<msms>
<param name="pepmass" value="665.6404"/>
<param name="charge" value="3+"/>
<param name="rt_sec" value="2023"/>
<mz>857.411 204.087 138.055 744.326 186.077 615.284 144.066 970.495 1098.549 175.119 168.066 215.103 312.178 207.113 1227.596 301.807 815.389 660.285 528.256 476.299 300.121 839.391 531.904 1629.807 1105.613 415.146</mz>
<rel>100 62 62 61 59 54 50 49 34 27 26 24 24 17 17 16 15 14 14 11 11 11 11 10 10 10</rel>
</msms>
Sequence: VDSTEQIIESSEHR with O-linked sugar of composition HexNAc1Hex1 (+365.132 Da) (unlocalised)
ID confidence: probable, 90%
Runners-up: none found
Measured neutral mass: 1993.899 Da
Peak identities:
- 857.411: y7
- 204.087: HexNAc
- 138.055: HexNAc fragment
- 744.326: y6
- 186.077: HexNAc-H2O
- 615.284: y5
- 144.066: HexNAc fragment
- 970.495: y8
- 1098.549: y9
- 175.119: y1
- 168.066: HexNAc-2H2O
- 215.103: b2
- 312.178: y2
- 1227.596: y10
- 815.389: Y0²⁺
- 660.285: b6
- 528.256: y4
- 839.391: y7-H2O

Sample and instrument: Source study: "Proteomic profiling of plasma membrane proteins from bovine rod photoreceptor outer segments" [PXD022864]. Species listed for the study: Bos taurus and Mus musculus. Proteins digested with trypsin/LysC on paramagnetic beads; retinal sections dissolved in SDS/Tris; C18 trap and HSS T3 column, 90 min gradient; Q Exactive HF DDA, positive mode. The sample: material: retina serial section; section number: 1. Digestion: trypsin. Data were collected with HCD fragmentation on Q Exactive HF.